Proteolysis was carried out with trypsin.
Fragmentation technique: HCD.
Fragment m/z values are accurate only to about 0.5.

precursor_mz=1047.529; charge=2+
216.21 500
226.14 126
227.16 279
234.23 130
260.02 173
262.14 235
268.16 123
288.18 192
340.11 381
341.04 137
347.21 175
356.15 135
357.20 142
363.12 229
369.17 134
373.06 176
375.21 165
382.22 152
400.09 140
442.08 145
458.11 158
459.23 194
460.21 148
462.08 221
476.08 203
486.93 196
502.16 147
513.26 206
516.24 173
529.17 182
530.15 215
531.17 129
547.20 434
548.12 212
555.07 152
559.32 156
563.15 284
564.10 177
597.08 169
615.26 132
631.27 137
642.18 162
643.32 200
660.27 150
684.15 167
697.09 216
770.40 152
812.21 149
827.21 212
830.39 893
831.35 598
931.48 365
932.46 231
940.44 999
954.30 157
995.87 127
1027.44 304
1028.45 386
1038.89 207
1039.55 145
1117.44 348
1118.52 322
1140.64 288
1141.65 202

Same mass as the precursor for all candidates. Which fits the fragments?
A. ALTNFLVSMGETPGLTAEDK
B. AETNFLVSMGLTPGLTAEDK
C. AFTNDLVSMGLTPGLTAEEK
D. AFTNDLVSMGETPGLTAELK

A = ALTNFLVSMGETPGLTAEDK. Count the b and y ions that match: 11 for A, 6 for B, 3 for C and 4 for D.

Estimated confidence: 0.99
What each peak is:
y2	262.14
b3-H2O	268.16
y3-H2O	373.06
b4-H2O	382.22
b4	400.09
y4	462.08
b5-H2O	529.17
b5-NH3	530.15
b5	547.20
b5 iso1	548.12
y11²⁺	559.32
y5	563.15
b6-NH3	643.32
b6	660.27
y8	830.39
y8 iso1	831.35
y9	931.48
y9 iso1	932.46
y11	1117.44